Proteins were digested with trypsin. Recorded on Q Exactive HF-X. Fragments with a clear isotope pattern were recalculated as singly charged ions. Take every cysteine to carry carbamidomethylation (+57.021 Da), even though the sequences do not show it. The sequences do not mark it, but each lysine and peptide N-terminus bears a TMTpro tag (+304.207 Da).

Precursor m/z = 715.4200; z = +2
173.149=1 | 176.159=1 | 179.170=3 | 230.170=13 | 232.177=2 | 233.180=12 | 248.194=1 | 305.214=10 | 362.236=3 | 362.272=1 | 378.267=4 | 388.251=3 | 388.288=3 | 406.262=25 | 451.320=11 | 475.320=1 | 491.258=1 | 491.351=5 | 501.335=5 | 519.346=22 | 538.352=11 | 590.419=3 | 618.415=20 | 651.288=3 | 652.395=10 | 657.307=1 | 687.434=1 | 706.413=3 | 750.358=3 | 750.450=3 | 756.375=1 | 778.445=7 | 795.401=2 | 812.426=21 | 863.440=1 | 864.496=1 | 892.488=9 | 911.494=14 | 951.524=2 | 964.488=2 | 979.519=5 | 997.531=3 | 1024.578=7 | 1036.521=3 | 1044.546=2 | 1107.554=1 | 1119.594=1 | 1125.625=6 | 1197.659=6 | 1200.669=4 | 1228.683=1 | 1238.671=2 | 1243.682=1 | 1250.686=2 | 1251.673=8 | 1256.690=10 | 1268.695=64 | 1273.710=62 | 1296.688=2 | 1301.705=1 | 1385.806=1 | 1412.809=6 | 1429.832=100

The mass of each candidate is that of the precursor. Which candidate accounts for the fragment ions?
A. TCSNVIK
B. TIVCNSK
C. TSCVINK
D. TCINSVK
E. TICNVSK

B
Matched b and y ions stand at 4 for A, 12 for B, 4 for C, 4 for D and 8 for E.

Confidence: secure
Interpreted peaks:
* 451.320 = y1
* 538.352 = y2
* 652.395 = y3
* 812.426 = y4
* 911.494 = y5
* 1024.578 = y6
* 406.262 = b1
* 519.346 = b2
* 618.415 = b3
* 778.445 = b4
* 892.488 = b5
* 979.519 = b6
* 795.401 = y4-NH3
* 501.335 = b2-H2O
* 378.267 = a1
* 491.351 = a2
* 590.419 = a3
* 750.450 = a4
* 864.496 = a5
* 951.524 = a6
* 706.413 = precursor-H2O 2+
* 1429.832 = precursor
* 305.214 = whole tag